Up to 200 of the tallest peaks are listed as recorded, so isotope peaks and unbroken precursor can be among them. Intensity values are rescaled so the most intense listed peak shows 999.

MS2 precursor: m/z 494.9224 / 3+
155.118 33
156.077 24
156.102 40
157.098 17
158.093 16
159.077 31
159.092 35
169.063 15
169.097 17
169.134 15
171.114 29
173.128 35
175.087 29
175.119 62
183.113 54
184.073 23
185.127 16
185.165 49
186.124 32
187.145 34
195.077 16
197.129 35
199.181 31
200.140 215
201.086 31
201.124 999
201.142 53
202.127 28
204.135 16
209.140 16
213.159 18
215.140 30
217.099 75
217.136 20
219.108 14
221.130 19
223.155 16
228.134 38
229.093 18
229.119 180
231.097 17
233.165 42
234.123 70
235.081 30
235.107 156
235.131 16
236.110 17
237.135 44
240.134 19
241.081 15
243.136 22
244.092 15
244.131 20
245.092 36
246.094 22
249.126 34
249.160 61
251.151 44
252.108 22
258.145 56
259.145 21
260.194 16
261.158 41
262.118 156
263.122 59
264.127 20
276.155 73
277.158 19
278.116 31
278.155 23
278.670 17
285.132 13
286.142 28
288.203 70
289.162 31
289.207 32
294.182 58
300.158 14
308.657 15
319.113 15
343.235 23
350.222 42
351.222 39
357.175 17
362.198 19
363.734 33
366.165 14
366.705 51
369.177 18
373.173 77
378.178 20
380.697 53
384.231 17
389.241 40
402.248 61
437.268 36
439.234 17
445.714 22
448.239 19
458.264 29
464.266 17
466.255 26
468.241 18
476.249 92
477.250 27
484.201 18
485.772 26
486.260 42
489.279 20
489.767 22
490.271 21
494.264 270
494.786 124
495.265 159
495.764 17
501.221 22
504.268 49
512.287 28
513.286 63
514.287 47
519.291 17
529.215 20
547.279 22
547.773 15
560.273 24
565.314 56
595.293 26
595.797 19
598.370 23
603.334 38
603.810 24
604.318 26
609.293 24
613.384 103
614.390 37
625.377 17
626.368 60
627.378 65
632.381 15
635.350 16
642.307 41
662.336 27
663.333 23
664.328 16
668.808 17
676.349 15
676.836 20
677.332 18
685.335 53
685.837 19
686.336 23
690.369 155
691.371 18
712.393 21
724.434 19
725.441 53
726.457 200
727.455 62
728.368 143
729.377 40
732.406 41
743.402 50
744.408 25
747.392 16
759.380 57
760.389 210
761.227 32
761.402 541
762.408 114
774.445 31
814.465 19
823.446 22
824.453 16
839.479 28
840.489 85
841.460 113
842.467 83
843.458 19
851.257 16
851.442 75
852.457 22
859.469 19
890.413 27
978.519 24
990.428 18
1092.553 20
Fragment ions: y1 +R (175.119) | y2 +N (289.162) | y3 +I (402.248) | y4 +Y (565.314) | y5 +Y (728.368) | y6 +L (841.460) | y7 +H (978.519) | y7++ (489.767) | y8 +N (1092.553) | y9++ +N (603.810) | y10++ +Y (685.335) | b5 (642.307) | y1-NH3 (158.093) | y9-NH3++ (595.293) | y10-NH3++ (676.836) | b2-H2O (259.145) | a2 (249.160) | y7++ iso1 (490.271) | y9-NH3++ iso1 (595.797) | y10-NH3++ iso1 (677.332) | y10++ iso1 (685.837) | y10++ iso2 (686.336) | y5 iso1 (729.377) | y6 iso1 (842.467)
Shortlist:
  IYNNHLYYINR: strong
Calculated mass: 1481.7415 Da; Error: +2.6 ppm; Intensity explained: 11%; Bond coverage: 10 of 10; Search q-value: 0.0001; Neutral mass: 1481.745 Da

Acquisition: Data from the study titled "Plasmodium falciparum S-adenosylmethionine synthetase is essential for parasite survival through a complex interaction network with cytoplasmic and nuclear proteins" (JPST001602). Sample details: organism: Plasmodium falciparum; strain: NF54; extract: streptavidin pull-down of biotinylated proteins; method: nanoLC-MS/MS Orbitrap Exploris 480 DDA positive mode. Digest: trypsin. Fragmentation method: HCD.